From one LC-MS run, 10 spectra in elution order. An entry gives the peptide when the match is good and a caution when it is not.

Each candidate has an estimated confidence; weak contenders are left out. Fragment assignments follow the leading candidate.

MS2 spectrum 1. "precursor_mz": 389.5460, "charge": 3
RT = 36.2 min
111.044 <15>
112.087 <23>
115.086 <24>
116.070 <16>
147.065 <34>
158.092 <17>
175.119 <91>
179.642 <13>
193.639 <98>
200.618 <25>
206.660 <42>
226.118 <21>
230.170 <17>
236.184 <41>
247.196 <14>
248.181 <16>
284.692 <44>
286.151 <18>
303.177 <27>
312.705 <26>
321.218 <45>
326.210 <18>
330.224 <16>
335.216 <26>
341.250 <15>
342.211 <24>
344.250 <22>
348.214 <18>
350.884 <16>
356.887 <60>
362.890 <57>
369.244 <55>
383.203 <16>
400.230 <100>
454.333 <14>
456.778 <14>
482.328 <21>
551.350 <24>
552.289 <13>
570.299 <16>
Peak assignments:
112.087  imm R-NH3
158.092  y(1)-NH3
175.119  y(1)
193.639  b(1) 2+
200.618  y(3) 2+
226.118  int PQ
230.170  tag ion
284.692  b(3)-H3PO4 2+
286.151  y(2)-NH3
303.177  y(2)
335.216  b(4)-H3PO4 2+
356.887  parent-H3PO4 3+
383.203  y(3)-NH3
400.230  y(3)
482.328  b(2)-NH3
570.299  y(5)-H3PO4
ID: [TMT6plex]-RLS[Phospho]TPQR - 80%; alternatively [TMT6plex]-RLST[Phospho]PQR - 15%

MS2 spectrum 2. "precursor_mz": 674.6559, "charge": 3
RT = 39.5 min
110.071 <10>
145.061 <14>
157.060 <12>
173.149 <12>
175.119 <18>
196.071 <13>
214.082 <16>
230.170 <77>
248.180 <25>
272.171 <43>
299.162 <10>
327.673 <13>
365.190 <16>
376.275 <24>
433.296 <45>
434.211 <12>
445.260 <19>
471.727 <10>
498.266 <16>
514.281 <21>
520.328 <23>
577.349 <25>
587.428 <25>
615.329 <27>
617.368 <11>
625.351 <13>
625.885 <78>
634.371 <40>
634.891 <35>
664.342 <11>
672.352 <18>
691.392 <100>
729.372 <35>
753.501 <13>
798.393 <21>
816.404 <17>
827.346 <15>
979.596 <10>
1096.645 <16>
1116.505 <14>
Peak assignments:
145.061  int GS
230.170  tag ion
376.275  y(1)
433.296  y(2)
445.260  b(2)
514.281  b(3)-H3PO4
520.328  y(3)
577.349  y(4)
615.329  b(4)-H3PO4
634.371  y(5)
672.352  b(5)-H3PO4
691.392  y(6)
729.372  b(6)-H3PO4
816.404  b(7)-H3PO4
827.346  b(6)
ID: [TMT6plex]-TNS[Phospho]TGGSSGSSVGGGSGK[TMT6plex] - 80%; alternatively [TMT6plex]-TNST[Phospho]GGSSGSSVGGGSGK[TMT6plex] - 15%

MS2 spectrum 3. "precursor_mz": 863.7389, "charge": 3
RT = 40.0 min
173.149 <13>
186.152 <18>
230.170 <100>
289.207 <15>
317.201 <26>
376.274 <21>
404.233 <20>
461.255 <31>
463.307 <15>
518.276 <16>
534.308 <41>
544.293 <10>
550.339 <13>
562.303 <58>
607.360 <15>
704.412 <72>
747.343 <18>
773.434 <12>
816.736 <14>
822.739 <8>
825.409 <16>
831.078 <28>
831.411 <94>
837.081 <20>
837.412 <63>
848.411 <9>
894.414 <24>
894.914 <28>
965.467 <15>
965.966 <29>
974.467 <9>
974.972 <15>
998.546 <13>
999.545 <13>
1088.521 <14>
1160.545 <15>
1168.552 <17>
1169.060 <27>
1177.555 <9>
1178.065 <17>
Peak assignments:
230.170  tag ion
289.207  a(1)
317.201  b(1)
376.274  y(1)
404.233  b(2)
461.255  b(3)
463.307  y(2)
534.308  a(4)
544.293  b(4)-H2O
550.339  y(3)
562.303  b(4)
607.360  y(4)
704.412  y(5)
747.343  b(13) 2+
773.434  y(6)-H3PO4
831.078  parent-H3PO4 3+
894.414  b(16)-H3PO4 2+
894.914  b(16)-H3PO4 2+ isotope
965.467  y(17)-H3PO4 2+
965.966  y(17)-H3PO4 2+ isotope
998.546  y(8)-H3PO4
999.545  y(8)-H3PO4 isotope
ID: [TMT6plex]-SSGTPGC[Carbamidomethyl]SSGTERPQS[Phospho]PGSSK[TMT6plex] - 99%

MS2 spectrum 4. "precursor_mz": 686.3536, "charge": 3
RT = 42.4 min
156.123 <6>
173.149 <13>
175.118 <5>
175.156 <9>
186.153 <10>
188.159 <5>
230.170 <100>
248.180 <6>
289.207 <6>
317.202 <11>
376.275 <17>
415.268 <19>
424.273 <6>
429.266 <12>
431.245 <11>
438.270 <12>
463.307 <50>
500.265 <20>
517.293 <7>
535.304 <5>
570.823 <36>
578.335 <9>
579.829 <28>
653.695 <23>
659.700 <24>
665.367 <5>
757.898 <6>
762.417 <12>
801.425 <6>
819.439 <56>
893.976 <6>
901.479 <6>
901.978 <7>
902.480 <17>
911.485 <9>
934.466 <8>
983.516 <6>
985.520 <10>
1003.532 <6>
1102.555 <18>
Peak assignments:
230.170  tag ion
289.207  a(1)
317.202  b(1)
376.275  y(1)
429.266  b(4)-H3PO4 2+
431.245  b(2)
463.307  y(2)
500.265  b(3)-H3PO4
570.823  b(7)-H3PO4 2+
578.335  y(3)
653.695  parent-H3PO4 3+
665.367  y(4)
762.417  y(5)
801.425  y(6)-H2O
819.439  y(6)
934.466  y(7)
1102.555  y(9)
ID: [TMT6plex]-SNS[Phospho]K[TMT6plex]PADGPSDSK[TMT6plex] - 99%

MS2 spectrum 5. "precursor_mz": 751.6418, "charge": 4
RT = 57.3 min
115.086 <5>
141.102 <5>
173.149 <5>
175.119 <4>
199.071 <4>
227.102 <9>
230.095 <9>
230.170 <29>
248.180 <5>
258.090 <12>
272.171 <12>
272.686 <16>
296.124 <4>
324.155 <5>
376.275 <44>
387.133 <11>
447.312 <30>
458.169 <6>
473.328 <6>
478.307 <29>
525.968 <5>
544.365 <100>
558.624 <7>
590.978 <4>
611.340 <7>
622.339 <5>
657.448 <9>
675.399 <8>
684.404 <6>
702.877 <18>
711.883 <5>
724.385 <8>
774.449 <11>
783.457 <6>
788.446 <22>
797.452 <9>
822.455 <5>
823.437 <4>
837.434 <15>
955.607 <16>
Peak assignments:
227.102  int PE
230.095  int PC[Carbamidomethyl]-CO
230.170  tag ion
258.090  int PC[Carbamidomethyl]
272.686  y(3) 2+
324.155  int PEP
376.275  y(1)
387.133  int EPC[Carbamidomethyl]
447.312  y(2)
458.169  int PC[Carbamidomethyl]EA
478.307  b(4)-H3PO4 2+
544.365  y(3)
558.624  b(10) 3+
590.978  b(11) 3+
611.340  b(6) 2+
657.448  y(4)
675.399  b(8)-H3PO4 2+
724.385  b(8) 2+
788.446  b(10)-H3PO4 2+
837.434  b(10) 2+
955.607  b(4)-H3PO4
ID: [TMT6plex]-EK[TMT6plex]RT[Phospho]PAPEPEPC[Carbamidomethyl]EASELPAK[TMT6plex] - 90%

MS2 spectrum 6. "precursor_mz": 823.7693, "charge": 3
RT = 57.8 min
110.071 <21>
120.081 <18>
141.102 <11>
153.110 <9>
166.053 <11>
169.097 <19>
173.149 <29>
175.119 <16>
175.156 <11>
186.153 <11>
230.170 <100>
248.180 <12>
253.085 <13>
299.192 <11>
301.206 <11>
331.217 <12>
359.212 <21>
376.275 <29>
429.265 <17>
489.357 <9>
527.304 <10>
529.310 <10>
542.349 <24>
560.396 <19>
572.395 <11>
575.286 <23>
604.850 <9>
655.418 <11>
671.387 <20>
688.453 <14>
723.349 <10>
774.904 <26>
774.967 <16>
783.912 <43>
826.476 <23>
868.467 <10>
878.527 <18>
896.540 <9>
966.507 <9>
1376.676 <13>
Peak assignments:
110.071  imm H
230.170  tag ion
376.275  y(1)
489.357  y(2)
560.396  y(3)
604.850  y(10) 2+
688.453  y(4)
966.507  b(7)-NH3
ID: [TMT6plex]-QPAQELSPT[Phospho]PGGTAHQALK[TMT6plex] - 75%; alternatively [TMT6plex]-QPAQELS[Phospho]PTPGGTAHQALK[TMT6plex] - 15%

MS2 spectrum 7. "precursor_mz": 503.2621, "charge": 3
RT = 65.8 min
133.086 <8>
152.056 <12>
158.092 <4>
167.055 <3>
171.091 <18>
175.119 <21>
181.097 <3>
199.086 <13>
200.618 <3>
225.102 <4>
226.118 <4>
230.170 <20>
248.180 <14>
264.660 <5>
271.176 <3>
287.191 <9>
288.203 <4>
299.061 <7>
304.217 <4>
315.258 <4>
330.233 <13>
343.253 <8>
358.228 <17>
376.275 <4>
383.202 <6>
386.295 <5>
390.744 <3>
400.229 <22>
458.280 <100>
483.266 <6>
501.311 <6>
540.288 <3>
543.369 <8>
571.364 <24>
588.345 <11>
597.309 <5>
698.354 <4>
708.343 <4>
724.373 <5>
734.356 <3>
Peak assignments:
158.092  y(1)-NH3
175.119  y(1)
200.618  y(3) 2+
226.118  int PQ
230.170  tag ion
315.258  a(1)
343.253  b(1)
383.202  y(3)-NH3
400.229  y(3)
458.280  b(2)
483.266  y(4)-H3PO4
543.369  a(3)
571.364  b(3)
ID: [TMT6plex]-LDIPTGTT[Phospho]PQR - 90%

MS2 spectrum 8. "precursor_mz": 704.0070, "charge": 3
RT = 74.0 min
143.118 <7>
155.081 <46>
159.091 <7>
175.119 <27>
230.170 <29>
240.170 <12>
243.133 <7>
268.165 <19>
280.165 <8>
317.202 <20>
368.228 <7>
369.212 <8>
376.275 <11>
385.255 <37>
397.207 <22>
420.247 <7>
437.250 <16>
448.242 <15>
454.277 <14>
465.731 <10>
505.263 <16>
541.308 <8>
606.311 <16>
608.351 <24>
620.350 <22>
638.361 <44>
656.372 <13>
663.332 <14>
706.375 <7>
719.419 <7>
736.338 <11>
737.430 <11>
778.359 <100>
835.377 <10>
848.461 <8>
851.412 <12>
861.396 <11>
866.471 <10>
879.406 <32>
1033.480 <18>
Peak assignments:
155.081  int PG
175.119  y(1)
230.170  tag ion
243.133  int LE
268.165  int PGL
317.202  b(1)
368.228  y(3)-NH3
369.212  int TPGL
385.255  y(3)
397.207  int PGLE
420.247  a(2)
448.242  b(2)
454.277  y(4)-H3PO4
505.263  b(3)
541.308  y(5)-H3PO4
606.311  b(4)
638.361  y(6)-H3PO4
663.332  b(5)
736.338  y(6)
737.430  y(7)-H3PO4
778.359  b(6)
851.412  a(7)
861.396  b(7)-H2O
866.471  y(8)-H3PO4
879.406  b(7)
1033.480  b(9)
ID: [TMT6plex]-SMGTGDTPGLEVPSS[Phospho]PLR - 95%

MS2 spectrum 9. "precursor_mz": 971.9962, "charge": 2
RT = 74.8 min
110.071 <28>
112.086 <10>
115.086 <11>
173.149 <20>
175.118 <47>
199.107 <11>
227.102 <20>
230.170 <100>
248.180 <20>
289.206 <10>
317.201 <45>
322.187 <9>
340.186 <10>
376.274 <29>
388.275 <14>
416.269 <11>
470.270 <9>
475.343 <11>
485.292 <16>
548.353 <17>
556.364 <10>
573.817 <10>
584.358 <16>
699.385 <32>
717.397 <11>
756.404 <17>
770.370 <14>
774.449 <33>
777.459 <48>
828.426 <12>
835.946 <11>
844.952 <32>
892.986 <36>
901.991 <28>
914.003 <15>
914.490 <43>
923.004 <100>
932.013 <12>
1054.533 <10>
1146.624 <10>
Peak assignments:
112.086  imm R-NH3
175.118  y(1)
199.107  int PE-CO
227.102  int PE
230.170  tag ion
289.206  a(1)
317.201  b(1)
322.187  y(2)
340.186  int PEL
388.275  a(2)
416.269  b(2)
485.292  b(3)-H3PO4
548.353  y(4)
573.817  y(9) 2+
584.358  b(4)-H3PO4
699.385  b(5)-H3PO4
774.449  y(6)
828.426  b(6)-H3PO4
835.946  b(13)-H3PO4 2+
923.004  parent-H3PO4 2+
1146.624  y(9)
ID: [TMT6plex]-SVS[Phospho]VDESRPELIFR - 98%

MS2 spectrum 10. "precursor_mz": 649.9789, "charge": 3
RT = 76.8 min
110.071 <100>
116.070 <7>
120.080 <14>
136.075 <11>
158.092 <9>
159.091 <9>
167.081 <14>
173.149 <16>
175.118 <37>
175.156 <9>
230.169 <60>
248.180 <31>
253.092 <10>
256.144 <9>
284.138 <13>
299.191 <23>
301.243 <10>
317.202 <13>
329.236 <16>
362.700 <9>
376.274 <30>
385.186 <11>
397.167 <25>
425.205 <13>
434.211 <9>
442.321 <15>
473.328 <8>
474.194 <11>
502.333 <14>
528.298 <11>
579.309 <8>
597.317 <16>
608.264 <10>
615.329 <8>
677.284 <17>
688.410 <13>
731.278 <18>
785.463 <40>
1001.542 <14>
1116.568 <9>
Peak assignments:
110.071  imm H
158.092  y(1)-NH3
159.091  imm W
175.118  y(1)
230.169  tag ion
253.092  int HD
256.144  int PW-CO
284.138  int PW
385.186  int PWT
397.167  b(1)
425.205  b(6)-H3PO4 2+
474.194  b(6) 2+
502.333  y(4)
597.317  b(4)-H3PO4
608.264  b(3)
677.284  b(4)-H2O
688.410  y(5)
785.463  y(6)
1001.542  y(8)
1116.568  y(9)
ID: [TMT6plex]-S[Phospho]PNSHDSEPWTLLR - 85%; alternatively [TMT6plex]-SPNS[Phospho]HDSEPWTLLR - 10%

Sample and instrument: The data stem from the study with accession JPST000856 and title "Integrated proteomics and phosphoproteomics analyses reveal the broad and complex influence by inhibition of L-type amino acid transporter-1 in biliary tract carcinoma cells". The sample under study is from Homo sapiens. Cells treated with JPH203 for 1 day; proteins digested, TMT-labelled, phosphopeptides enriched by immobilized metal affinity chromatography (IMAC) or whole proteome analysed; fractionated; LC-MS/MS on Q Exactive with MS2-based TMT quantitation. Protease: trypsin. Measurements were performed with Q Exactive as the instrument.